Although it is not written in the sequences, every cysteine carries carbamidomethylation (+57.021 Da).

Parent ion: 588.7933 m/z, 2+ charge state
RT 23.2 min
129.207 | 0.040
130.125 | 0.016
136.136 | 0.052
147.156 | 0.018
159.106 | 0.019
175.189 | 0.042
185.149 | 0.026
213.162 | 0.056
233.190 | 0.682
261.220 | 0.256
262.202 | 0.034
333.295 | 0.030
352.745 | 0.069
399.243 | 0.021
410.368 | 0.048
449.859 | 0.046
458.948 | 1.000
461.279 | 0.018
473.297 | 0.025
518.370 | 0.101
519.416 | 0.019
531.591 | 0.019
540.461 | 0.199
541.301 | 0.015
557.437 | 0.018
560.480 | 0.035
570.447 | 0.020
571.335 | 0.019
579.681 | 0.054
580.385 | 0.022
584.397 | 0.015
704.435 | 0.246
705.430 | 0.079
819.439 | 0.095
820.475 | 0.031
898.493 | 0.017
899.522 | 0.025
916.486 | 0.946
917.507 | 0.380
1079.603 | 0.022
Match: PYPDWGKSAR
Est. probability: 60%
Neutral mass: 1175.572 Da
Assigned peaks:
m/z 461.279: y4+

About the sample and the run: Conditions of this sample: run type: standard. Fragmentation type: HCD. The peptides are synthetic standards.